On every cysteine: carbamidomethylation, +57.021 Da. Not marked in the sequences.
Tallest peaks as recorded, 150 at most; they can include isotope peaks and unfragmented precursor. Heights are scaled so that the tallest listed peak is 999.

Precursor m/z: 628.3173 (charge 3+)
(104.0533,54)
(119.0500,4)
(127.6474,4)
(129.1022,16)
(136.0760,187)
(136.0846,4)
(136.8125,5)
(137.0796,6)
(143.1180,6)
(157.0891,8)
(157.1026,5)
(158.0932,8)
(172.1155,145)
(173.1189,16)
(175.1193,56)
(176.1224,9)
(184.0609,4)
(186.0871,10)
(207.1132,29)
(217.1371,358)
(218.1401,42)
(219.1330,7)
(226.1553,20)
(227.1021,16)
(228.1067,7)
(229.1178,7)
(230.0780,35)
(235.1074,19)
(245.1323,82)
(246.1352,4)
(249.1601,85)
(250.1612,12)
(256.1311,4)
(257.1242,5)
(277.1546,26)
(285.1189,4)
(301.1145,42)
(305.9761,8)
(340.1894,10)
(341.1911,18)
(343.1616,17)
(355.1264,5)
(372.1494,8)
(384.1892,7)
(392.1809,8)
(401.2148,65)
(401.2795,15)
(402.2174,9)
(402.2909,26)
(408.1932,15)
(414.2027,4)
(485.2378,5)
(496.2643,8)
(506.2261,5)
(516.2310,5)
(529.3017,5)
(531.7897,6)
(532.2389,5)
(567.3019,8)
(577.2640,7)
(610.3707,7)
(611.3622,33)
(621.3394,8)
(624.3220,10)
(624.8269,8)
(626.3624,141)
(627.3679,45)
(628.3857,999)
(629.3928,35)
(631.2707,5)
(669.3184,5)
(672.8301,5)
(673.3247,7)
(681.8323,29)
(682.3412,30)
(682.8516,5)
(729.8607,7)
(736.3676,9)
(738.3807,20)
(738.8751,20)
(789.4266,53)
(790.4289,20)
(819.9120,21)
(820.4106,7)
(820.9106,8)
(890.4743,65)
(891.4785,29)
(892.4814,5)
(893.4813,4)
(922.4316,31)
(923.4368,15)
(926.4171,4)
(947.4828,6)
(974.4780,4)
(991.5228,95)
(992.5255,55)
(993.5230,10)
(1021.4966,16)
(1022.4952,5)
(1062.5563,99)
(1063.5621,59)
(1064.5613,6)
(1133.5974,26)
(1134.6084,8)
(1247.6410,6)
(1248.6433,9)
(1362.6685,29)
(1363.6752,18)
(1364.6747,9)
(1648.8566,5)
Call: MIYLDNAATTYPKPER (99%)
Modifications: none
Chemical formula: C84H131N21O26S
Matched intensity: 56%
Backbone bonds with an ion: 12 of 15
From protein: cysteine desulfurase (CD630_36700, Q181S2)
Protein's organism: Clostridioides difficile
Order taken from the database: M1-I2, P12-K13, P14-E15
Peaks accounted for: 104.0533 is imm. M; 136.0760 is imm. Y; 137.0796 is imm. Y M+1; 158.0932 is int NA-CO; 175.1193 is y1; 176.1224 is y1 M+1; 186.0871 is int NA; 217.1371 is a2; 218.1401 is a2 M+1; 226.1553 is int PK; 227.1021 is int PE; 229.1178 is int LD; 230.0780 is int DN; 245.1323 is b2; 246.1352 is b2 M+1; 249.1601 is int IY-CO; 250.1612 is int IY-CO M+1; 257.1242 is int NAA; 277.1546 is int IY; 301.1145 is int DNA; 343.1616 is int LDN; 372.1494 is int DNAA; 384.1892 is y3-NH3; 392.1809 is int YLD; 401.2148 is y3; 402.2174 is y3 M+1; 408.1932 is b3; 496.2643 is y8 2+; 506.2261 is int YLDN; 567.3019 is y10 2+; 624.3220 is y11 2+; 624.8269 is y11 2+ M+1; 626.3624 is y5; 627.3679 is y5 M+1; 672.8301 is y12-H2O 2+; 673.3247 is y12-NH3 2+; 681.8323 is y12 2+; 729.8607 is y13-NH3 2+; 738.3807 is y13 2+; 789.4266 is y6; 790.4289 is y6 M+1; 819.9120 is y14 2+; 820.4106 is y14 2+ M+1; 820.9106 is y14 2+ M+2; 890.4743 is y7; 891.4785 is y7 M+1; 892.4814 is y7 M+2; 893.4813 is y7 M+3; 991.5228 is y8; 992.5255 is y8 M+1; 993.5230 is y8 M+2; 1062.5563 is y9; 1063.5621 is y9 M+1; 1064.5613 is y9 M+2; 1133.5974 is y10; 1134.6084 is y10 M+1; 1247.6410 is y11; 1248.6433 is y11 M+1; 1362.6685 is y12; 1363.6752 is y12 M+1; 1364.6747 is y12 M+2

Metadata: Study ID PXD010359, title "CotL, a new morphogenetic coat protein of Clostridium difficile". Organism: Clostridioides difficile 630. Conditions of this sample: strain: 630; material: spores; extract: total spore proteins, urea 8 M. The protease here was trypsin. Spectra from Q Exactive HF, fragmentation method HCD.